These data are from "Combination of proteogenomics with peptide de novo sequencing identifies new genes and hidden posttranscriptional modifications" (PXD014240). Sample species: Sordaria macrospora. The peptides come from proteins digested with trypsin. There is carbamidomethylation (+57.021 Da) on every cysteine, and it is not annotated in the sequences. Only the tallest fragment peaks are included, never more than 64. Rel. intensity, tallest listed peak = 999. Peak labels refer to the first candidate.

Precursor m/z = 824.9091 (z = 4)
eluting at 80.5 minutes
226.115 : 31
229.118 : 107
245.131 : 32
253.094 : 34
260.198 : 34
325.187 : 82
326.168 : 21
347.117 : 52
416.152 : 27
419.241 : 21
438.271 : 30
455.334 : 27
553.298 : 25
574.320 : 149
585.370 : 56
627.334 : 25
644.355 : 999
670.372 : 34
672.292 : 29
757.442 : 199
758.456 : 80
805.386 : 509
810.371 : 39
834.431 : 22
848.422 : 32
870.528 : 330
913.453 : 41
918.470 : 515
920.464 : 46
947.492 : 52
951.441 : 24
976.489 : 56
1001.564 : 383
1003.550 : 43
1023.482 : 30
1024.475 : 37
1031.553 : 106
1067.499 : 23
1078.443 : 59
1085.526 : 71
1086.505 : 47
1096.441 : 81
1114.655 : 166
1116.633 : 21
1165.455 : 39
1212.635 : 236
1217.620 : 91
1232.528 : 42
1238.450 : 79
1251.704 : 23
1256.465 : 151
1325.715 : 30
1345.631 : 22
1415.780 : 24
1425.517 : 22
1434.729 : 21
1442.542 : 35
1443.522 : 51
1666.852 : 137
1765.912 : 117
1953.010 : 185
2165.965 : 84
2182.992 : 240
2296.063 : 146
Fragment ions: 419.241 [y3 +MLR], 644.355 [y5 +PQ], 757.442 [y6 +L], 870.528 [y7 +L], 1001.564 [y8 +M], 1114.655 [y9 +L], 1251.704 [y10 +H], 1666.852 [y13 +HDY], 1765.912 [y14 +V], 976.489 [y15^2+ +W], 229.118 [b2 +EV], 670.372 [b6], 913.453 [b8 +QD], 1085.526 [b10 +GD], 1232.528 [b11 +M[Oxidation]], 1345.631 [b12 +I], 1023.482 [b17^2+], 2182.992 [b18 +H], 2296.063 [b19 +L], 627.334 [y5-NH3], 438.271 [b4-H2O], 553.298 [b5-H2O], 1067.499 [b10-H2O], 2165.965 [b18-NH3], 245.131 [LM internal], 253.094 [HD internal]
Ranked matches:
1. EVVKDVQDGDM[Oxidation]IWVHDYHLMLLPQMLR - confident, 99%
Elemental formula: C147H230N38O42S3 | Monoisotopic mass: 3295.6192 Da | Precursor mass error: -3.6 ppm | Bonds covered: 15 of 26 | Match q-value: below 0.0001 | Taxon: Sordaria macrospora | Neutral mass: 3295.607 Da | Order taken from the database: E1-V2, V3-V6, Q7-D8, G9-D10, H15-Y17, P23-Q24, M25-R27
Probably co-isolated: NPILPGFNPDPSILR, charge 2, m/z 825.46; its peaks: 325.187 [b3], 585.370 [y5], 1212.635 [y11], 1325.715 [y12]